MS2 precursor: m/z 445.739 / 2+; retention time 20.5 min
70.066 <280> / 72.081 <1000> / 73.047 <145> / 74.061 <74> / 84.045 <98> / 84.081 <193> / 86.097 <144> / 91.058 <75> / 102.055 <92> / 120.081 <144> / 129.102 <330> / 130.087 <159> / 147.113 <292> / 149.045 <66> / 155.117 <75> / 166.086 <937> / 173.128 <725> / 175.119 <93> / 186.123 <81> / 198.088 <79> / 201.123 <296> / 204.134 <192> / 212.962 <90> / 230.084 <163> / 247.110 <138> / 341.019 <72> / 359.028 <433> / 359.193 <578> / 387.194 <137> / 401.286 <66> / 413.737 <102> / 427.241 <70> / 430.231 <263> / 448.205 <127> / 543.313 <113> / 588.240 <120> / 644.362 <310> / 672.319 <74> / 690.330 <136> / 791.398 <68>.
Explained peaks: 147.113 (y_1); 359.193 (y_3); 430.231 (y_4); 543.313 (y_5); 644.362 (y_6); 791.398 (y_7); 247.110 (b_2); 129.102 (y_1-H2O); 130.087 (y_1-NH3); 387.194 (y_7-H2O++); 413.737 (precursor-CH4SO++); 70.066 (immonium P); 72.081 (immonium V); 74.061 (immonium T); 84.081 (immonium K-NH3); 86.097 (immonium L/I)
Leading candidate: VM(+15.99)TIAPDK, 90%
PTMs: oxidation on M2 | Intensity explained: 48% | Bond coverage: 6 of 7 | Precursor neutral mass: 889.463 Da | Order not shown by the fragments: P6-D7

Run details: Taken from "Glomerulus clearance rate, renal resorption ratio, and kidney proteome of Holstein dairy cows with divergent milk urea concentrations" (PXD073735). The sample under study is from Bos taurus. Sample details: strain: German Holstein; material: kidney cortex and medulla; medium: total mixed ration, 15% crude protein. Protein cleavage by trypsin. The measurements were made on Q Exactive HF.